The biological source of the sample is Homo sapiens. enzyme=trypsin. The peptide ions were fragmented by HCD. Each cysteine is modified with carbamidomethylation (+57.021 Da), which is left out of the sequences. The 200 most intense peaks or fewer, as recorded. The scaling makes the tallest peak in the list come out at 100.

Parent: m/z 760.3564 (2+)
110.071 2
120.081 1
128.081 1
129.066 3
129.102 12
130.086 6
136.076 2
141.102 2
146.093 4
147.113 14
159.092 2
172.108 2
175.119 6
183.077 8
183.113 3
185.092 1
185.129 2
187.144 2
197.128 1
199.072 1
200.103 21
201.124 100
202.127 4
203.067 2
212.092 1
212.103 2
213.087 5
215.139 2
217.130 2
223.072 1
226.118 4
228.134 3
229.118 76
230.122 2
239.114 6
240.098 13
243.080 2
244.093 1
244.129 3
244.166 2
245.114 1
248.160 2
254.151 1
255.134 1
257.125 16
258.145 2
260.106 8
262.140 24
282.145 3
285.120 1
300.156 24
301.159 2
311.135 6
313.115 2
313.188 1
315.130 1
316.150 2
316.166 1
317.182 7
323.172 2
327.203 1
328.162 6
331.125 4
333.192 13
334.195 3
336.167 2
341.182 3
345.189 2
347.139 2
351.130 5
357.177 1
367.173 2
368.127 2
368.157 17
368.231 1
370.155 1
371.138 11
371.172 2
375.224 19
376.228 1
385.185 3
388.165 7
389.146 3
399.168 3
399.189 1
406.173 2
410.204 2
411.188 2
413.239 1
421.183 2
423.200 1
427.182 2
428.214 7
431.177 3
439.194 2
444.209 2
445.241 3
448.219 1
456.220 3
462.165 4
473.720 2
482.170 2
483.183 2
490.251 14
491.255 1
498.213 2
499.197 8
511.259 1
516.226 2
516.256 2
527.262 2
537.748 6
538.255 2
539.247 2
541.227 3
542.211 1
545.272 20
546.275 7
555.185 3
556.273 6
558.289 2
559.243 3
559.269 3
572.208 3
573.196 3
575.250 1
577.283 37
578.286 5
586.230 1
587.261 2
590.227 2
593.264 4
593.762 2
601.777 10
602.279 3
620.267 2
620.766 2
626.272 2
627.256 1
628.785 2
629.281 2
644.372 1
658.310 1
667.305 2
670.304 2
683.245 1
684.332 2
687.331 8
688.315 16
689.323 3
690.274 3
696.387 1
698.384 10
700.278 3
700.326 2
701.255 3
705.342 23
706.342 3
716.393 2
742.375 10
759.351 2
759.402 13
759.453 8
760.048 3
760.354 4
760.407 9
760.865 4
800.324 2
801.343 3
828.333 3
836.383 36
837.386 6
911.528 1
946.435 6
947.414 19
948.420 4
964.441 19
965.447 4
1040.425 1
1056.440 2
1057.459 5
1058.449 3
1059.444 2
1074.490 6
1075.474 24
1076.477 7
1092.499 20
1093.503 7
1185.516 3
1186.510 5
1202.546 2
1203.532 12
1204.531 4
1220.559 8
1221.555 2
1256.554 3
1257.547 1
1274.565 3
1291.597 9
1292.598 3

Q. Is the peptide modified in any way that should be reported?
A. None to report.

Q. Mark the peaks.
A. 147.113 (y1 +K) | 262.140 (y2 +D) | 375.224 (y3 +L) | 490.251 (y4 +D) | 577.283 (y5 +S) | 705.342 (y6 +Q) | 836.383 (y7 +M) | 964.441 (y8 +Q) | 1092.499 (y9 +Q) | 1220.559 (y10 +Q) | 1291.597 (y11 +A) | 229.118 (b2 +DL) | 300.156 (b3 +A) | 428.214 (b4 +Q) | 556.273 (b5 +Q) | 684.332 (b6 +Q) | 129.102 (y1-H2O) | 130.086 (y1-NH3) | 244.129 (y2-H2O) | 245.114 (y2-NH3) | 559.269 (y5-H2O) | 687.331 (y6-H2O) | 688.315 (y6-NH3) | 946.435 (y8-H2O) | 947.414 (y8-NH3) | 473.720 (y8-H2O²⁺) | 1074.490 (y9-H2O) | 1075.474 (y9-NH3) | 537.748 (y9-H2O²⁺) | 1202.546 (y10-H2O) | 1203.532 (y10-NH3) | 601.777 (y10-H2O²⁺) | 1274.565 (y11-NH3) | 282.145 (b3-H2O) | 410.204 (b4-H2O) | 411.188 (b4-NH3) | 539.247 (b5-NH3) | 667.305 (b6-NH3) | 201.124 (a2) | 760.354 (precursor²⁺) | 172.108 (internal-AQ-CO) | 185.129 (internal-LA) | 200.103 (internal-AQ) | 203.067 (internal-SD) | 257.125 (internal-QQ) | 260.106 (internal-QM) | 313.115 (internal-QSD-H2O) | 313.188 (internal-LAQ) | 316.150 (internal-SDL) | 328.162 (internal-AQQ) | 331.125 (internal-QSD) | 347.139 (internal-MQS) | 385.185 (internal-QQQ) | 388.165 (internal-QQM) | 431.177 (internal-SDLD) | 444.209 (internal-QSDL) | 456.220 (internal-AQQQ) | 462.165 (internal-MQSD) | 516.226 (internal-QQQM) | 202.127 (a2 13C) | 230.122 (b2 13C) | 301.159 (b3 13C) | 376.228 (y3 13C) | 491.255 (y4 13C) | 578.286 (y5 13C) | 602.279 (y10-H2O²⁺ 13C) | 689.323 (y6-NH3 13C) | 706.342 (y6 13C) | 837.386 (y7 13C) | 948.420 (y8-NH3 13C) | 965.447 (y8 13C) | 1076.477 (y9-NH3 13C) | 1093.503 (y9 13C) | 1204.531 (y10-NH3 13C) | 1221.555 (y10 13C) | 1292.598 (y11 13C)

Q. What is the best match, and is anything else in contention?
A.
1) DLAQQQMQSDLDK - very strong

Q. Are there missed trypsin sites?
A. There are none.